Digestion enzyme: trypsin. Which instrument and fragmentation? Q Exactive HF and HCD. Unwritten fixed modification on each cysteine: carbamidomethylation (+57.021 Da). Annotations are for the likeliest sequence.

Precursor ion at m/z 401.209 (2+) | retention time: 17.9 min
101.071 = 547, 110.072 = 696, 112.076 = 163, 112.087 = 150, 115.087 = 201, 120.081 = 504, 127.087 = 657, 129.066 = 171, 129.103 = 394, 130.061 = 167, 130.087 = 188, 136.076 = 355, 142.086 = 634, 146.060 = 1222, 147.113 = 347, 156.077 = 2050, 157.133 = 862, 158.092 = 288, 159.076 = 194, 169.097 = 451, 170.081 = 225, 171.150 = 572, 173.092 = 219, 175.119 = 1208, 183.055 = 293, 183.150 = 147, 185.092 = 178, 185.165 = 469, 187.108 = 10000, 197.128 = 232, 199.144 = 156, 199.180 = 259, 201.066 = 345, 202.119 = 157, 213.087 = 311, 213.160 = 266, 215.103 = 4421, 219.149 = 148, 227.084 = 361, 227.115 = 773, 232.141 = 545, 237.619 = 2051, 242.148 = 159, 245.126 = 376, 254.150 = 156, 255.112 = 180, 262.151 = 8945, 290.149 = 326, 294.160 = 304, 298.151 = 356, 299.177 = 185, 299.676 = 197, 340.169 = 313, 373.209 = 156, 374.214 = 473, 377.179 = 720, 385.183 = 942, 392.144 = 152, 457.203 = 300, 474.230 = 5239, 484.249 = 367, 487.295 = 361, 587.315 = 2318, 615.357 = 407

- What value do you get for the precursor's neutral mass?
  That works out to 800.403 Da: (m/z − 1.00728) × 2.

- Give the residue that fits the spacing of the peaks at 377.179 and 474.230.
  gap=97.051; residue=proline (P); residue mass=97.053

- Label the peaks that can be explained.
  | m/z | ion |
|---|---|
| 187.108 | a2 |
| 262.151 | y2 |
| 474.230 | y4 |
| 215.103 | b2 |
| 587.315 | y5 |
| 237.619 | y4++ |
| 175.119 | y1 |
| 377.179 | y3 |
| 185.165 | int. VL-CO |
| 245.126 | y2-NH3 |
| 213.087 | int. PD |
| 294.160 | y5++ |
| 457.203 | y4-NH3 |
| 158.092 | y1-NH3 |
| 213.160 | int. VL |
| 185.092 | int. PD-CO |
| 112.087 | immonium R-NH3 |

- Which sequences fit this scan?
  {"DVLPDSR": 0.99}